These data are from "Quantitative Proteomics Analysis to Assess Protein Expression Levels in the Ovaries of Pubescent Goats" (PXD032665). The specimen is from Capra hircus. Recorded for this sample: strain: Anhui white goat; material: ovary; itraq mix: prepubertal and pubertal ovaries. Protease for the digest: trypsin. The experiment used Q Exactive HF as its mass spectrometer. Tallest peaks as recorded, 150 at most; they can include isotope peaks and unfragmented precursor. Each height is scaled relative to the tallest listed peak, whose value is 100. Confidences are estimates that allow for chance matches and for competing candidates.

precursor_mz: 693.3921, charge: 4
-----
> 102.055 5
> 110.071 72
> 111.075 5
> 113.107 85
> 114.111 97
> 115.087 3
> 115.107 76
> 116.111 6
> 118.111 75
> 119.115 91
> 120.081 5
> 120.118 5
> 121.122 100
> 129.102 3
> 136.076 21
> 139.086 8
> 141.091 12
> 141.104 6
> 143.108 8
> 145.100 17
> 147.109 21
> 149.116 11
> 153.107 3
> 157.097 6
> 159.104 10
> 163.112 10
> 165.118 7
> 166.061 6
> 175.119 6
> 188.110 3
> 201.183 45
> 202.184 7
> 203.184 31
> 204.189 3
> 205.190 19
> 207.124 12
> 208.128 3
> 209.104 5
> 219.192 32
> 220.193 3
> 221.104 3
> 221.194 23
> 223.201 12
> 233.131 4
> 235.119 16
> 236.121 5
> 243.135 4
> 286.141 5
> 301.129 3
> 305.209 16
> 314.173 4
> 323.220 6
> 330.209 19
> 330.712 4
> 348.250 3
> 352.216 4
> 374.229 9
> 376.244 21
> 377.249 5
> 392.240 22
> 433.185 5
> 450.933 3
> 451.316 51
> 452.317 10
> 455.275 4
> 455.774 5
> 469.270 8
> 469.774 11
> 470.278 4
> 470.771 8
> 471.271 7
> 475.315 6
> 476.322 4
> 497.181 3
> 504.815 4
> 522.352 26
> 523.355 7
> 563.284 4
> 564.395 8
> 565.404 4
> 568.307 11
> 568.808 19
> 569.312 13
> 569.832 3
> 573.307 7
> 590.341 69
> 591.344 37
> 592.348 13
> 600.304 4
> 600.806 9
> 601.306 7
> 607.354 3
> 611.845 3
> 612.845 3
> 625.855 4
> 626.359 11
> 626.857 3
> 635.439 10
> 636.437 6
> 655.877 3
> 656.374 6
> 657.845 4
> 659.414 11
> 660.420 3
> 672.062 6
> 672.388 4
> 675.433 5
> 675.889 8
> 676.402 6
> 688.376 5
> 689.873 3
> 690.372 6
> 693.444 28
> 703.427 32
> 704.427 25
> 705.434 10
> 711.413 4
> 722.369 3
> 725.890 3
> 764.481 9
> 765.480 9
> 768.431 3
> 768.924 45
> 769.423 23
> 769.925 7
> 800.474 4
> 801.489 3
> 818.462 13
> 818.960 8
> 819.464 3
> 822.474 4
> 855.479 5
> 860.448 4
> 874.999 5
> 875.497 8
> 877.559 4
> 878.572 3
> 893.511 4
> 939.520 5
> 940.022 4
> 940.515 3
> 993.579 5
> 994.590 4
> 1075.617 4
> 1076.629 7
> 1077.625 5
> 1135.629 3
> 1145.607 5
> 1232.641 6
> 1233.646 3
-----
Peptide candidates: {"(+304.21)-SPSK(+304.21)ENVADVLEAYHAK(+304.21)": "99%"}
Modifications: an iTRAQ 8-plex tag on the N-terminus, an iTRAQ 8-plex tag on K4 and an iTRAQ 8-plex tag on K17
Chemical formula: C102[13C]21H200N31[15N]3O37
Explained intensity: 50%
Cleavages seen: 13 of 16
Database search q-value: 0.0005
Source protein: 3-hydroxyisobutyryl-CoA hydrolase (HIBCH, A0A452FTN3)
Residues: 234-250
Measured neutral mass: 2769.539 Da
Order not shown by the fragments: P2-K4, E5-N6
Assigned peaks: 102.055: imm(E), 110.071: imm(H), 111.075: imm(H) M+1, 113.107: tag reporter, 114.111: tag reporter, 115.107: tag reporter, 116.111: tag reporter, 118.111: tag reporter, 119.115: tag reporter, 120.118: tag reporter, 121.122: tag reporter, 136.076: imm(Y), 286.141: int(VAD), 305.209: cleaved tag, 330.209: y3²⁺, 330.712: y3²⁺ M+1, 392.240: b1, 451.316: y1, 452.317: y1 M+1, 504.815: b4²⁺, 522.352: y2, 523.355: y2 M+1, 626.359: b6²⁺, 626.857: b6²⁺ M+1, 659.414: y3, 660.420: y3 M+1, 675.889: b7²⁺, 711.413: b8²⁺, 768.924: b9²⁺, 769.423: b9²⁺ M+1, 769.925: b9²⁺ M+2, 818.462: b10²⁺, 818.960: b10²⁺ M+1, 819.464: b10²⁺ M+2, 822.474: y4, 874.999: b11²⁺, 875.497: b11²⁺ M+1, 893.511: y5, 939.520: b12²⁺, 940.022: b12²⁺ M+1, 940.515: b12²⁺ M+2, 1135.629: y7
Probably mixed in: (+304.21)-AVDIPHM(+15.99)DIEALK(+304.21), charge 3, m/z 692.72; its peaks: 475.315: b2, 564.395: y2, 590.341: b3, 635.439: y3, 703.427: b4, 764.481: y4, 800.474: b5, 877.559: y5